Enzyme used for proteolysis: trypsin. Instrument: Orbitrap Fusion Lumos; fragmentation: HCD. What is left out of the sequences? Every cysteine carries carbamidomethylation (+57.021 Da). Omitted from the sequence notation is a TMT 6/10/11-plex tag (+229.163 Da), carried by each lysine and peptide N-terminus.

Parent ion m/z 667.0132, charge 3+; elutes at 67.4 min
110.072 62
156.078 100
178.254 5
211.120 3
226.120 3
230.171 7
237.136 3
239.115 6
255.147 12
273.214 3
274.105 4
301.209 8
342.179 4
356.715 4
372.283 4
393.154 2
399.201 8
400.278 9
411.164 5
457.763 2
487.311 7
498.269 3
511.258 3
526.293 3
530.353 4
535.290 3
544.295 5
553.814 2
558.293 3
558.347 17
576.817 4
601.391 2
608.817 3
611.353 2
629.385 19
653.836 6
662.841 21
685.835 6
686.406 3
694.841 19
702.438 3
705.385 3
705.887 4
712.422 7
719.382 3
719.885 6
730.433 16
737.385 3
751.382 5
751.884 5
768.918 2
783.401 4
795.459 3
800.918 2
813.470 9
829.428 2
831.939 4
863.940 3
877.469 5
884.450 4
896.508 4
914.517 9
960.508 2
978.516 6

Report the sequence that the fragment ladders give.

Converting the precursor at m/z 667.0132 (3+) to neutral mass gives 1998.018 Da.

y ladder from the C-terminus, baseline water + proton = 19.018:
y1 156.078: +137.060 = H
y2 255.147: +99.069 = V
y3 342.179: +87.032 = S
y4 399.201: +57.022 = G
y5 498.269: +99.068 = V
y6 611.353: +113.084 = L/I
y8 783.401: +172.048 = possibly D + G
y9 884.450: +101.049 = T
Delta mass, final y ion to intact peptide (MH+): 1114.58 = an unassigned stretch

We read the b series from the N-terminus, starting from a proton (1.007):
b1 301.209: +300.202 = A with the terminal +229.16
b2 400.278: +99.069 = V
b3 487.311: +87.033 = S
b4 558.347: +71.036 = A
b5 629.385: +71.038 = A
b6 730.433: +101.048 = T
b7 877.469: +147.036 = M(+15.99)
b8 978.516: +101.047 = T

Joining the ladders at b 978.516 and y 884.450: 137.07 = H

From these steps alone: AVSAATM[+15.9949]THT(172.048 Da)LVGSVH. I and L are not distinguished.

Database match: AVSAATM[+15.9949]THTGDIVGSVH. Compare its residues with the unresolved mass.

172.048 = GD (calculated 172.048)
The whole peptide comes to 1998.004 Da, against 1998.018 measured.

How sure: 0.99
Annotated peaks:
- 110.072: H immonium
- 156.078: y1
- 211.120: internal-TH-28
- 230.171: whole tag
- 237.136: y2-18
- 239.115: internal-TH
- 255.147: y2
- 273.214: a1
- 274.105: internal-TGD
- 301.209: b1
- 342.179: y3
- 372.283: a2
- 399.201: y4
- 400.278: b2
- 411.164: internal-HTGD
- 487.311: b3
- 498.269: y5
- 511.258: y10^2
- 530.353: a4
- 558.293: b9^2
- 558.347: b4
- 601.391: a5
- 608.817: b10^2
- 611.353: y6
- 629.385: b5
- 694.841: b12^2
- 702.438: a6
- 712.422: b6-18
- 730.433: b6
- 751.382: b13^2
- 751.884: b13^2 M+1
- 783.401: y8
- 800.918: b14^2
- 813.470: b7-64
- 829.428: b15^2
- 863.940: b16-18^2
- 877.469: b7
- 884.450: y9
- 914.517: b8-64
- 960.508: b8-18
- 978.516: b8